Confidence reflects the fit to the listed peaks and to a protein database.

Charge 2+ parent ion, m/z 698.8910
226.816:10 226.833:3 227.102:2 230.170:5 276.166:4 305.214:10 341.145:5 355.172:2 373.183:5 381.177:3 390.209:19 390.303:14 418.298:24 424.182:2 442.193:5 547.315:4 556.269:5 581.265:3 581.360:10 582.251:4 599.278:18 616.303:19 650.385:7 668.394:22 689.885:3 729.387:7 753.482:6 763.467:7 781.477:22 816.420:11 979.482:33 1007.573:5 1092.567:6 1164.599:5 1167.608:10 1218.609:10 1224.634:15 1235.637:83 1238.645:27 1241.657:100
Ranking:
- [+304.2071]-IYSLPENTR, probability 99%
Modified residues: a TMTpro tag on the N-terminus
Precursor error: -0.6 ppm
Share of listed intensity explained: 46%
Organism: Bdellovibrio bacteriovorus
What each peak is:
226.816 10 unknown
226.833 3 unknown
227.102 2 internal-PE
230.170 5 unknown
276.166 4 y2
305.214 10 cleaved tag
341.145 5 internal-PEN
355.172 2 unknown
373.183 5 y3-NH3
381.177 3 unknown
390.209 19 y3
390.303 14 a1
418.298 24 b1
424.182 2 unknown
442.193 5 internal-PENT
547.315 4 unknown
556.269 5 unknown
581.265 3 unknown
581.360 10 b2
582.251 4 unknown
599.278 18 y5-NH3
616.303 19 y5
650.385 7 b3-H2O
668.394 22 b3
689.885 3 parent-H2O++
729.387 7 y6
753.482 6 a4
763.467 7 b4-H2O
781.477 22 b4
816.420 11 y7
979.482 33 y8
1007.573 5 b6
1092.567 6 unknown
1164.599 5 unknown
1167.608 10 unknown
1218.609 10 unknown
1224.634 15 unknown
1235.637 83 unknown
1238.645 27 unknown
1241.657 100 unknown

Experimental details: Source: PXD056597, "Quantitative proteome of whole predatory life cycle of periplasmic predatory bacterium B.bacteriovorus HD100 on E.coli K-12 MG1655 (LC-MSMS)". Organism of origin: Bdellovibrio bacteriovorus HD100. The study measures the proteome of the predatory bacterium Bdellovibrio bacteriovorus HD100 across its whole predatory life cycle on Escherichia coli K-12 MG1655 prey, sampling from 15 min to 7 h after mixing, plus attack-phase predator and prey-only controls. Each biological replicate (five in total) was TMTpro 18-plex labelled with a pooled reference, then fractionated at high pH before LC-MS/MS. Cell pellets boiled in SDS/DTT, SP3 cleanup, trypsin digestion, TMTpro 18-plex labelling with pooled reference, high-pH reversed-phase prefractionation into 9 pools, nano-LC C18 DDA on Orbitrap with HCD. Recorded for this sample: strain: HD100 and K-12 MG1655; material: cell pellet; genotype: wild type; medium: Ca/HEPES buffer. Peptides were produced with trypsin as the protease. Analysis was carried out on Orbitrap Fusion Lumos.